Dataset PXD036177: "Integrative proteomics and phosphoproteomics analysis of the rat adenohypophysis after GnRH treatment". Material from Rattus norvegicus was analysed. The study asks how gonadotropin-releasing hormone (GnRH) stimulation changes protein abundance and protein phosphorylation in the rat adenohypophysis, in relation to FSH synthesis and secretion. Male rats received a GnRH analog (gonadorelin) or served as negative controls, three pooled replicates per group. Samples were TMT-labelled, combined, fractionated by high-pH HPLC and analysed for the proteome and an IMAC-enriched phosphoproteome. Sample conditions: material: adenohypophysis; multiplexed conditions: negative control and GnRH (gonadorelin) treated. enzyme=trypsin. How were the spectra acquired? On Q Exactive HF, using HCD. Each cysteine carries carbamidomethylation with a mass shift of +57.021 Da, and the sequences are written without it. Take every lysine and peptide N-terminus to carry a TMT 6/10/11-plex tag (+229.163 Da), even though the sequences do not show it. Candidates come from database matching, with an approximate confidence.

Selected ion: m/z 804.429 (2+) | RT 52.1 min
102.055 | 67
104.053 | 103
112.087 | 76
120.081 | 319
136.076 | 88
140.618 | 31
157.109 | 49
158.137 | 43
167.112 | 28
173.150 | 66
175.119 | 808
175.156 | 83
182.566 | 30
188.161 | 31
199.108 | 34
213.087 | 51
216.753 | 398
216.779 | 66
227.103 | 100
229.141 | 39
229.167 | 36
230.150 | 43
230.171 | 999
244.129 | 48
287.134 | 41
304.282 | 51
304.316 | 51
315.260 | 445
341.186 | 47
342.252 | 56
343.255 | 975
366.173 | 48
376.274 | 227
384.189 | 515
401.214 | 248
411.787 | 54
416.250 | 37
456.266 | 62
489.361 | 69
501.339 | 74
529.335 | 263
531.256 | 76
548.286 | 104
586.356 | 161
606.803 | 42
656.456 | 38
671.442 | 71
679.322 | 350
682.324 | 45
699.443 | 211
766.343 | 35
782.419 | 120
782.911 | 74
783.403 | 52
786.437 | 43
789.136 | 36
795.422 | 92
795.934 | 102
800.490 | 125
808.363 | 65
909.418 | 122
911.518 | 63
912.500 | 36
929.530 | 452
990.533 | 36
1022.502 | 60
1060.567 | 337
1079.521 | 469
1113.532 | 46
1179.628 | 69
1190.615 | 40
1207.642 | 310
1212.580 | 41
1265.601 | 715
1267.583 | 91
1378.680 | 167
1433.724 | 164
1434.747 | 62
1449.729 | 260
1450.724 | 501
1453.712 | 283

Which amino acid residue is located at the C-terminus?
R, that is, arginine.

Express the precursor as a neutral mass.
By the relation M = (m/z − 1.00728) × 2, M is 1606.843 Da.

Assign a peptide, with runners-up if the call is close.
LWGLTEMFPER
Conf.: near certain, 99%
Alternatives: none close

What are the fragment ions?
Imm-E = 102.055; Imm-M = 104.053; Imm-R-NH3 = 112.087; Imm-F = 120.081; y1-H2O = 157.109; y1 = 175.119; int. PE-CO = 199.108; int. PE = 227.103; cleaved tag = 230.171; y2-NH3 = 287.134; a1 = 315.260; b1 = 343.255; y3-NH3 = 384.189; y3 = 401.214; a2 = 501.339; b2 = 529.335; y4-NH3 = 531.256; y4 = 548.286; b3 = 586.356; a4 = 671.442; y5 = 679.322; b4 = 699.443; prec-H2O 2+ = 795.422; b5 = 800.490; y6 = 808.363; y7 = 909.418; b6-H2O = 911.518; b6 = 929.530; y8 = 1022.502; b7 = 1060.567; y9 = 1079.521; b8 = 1207.642; y10 = 1265.601; b10 = 1433.724

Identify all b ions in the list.
b1, b2, b3, b4, b5, b6, b7, b8 and b10.

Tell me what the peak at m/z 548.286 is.
m/z 548.286 corresponds to y4, i.e. the last 4 residues (FPER), charge 1+.

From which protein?
Mitochondrial import receptor subunit TOM22 homolog (Tomm22, Q75Q41), residues 48 to 58.

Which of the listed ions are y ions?
y1, y3, y4, y5, y6, y7, y8, y9 and y10.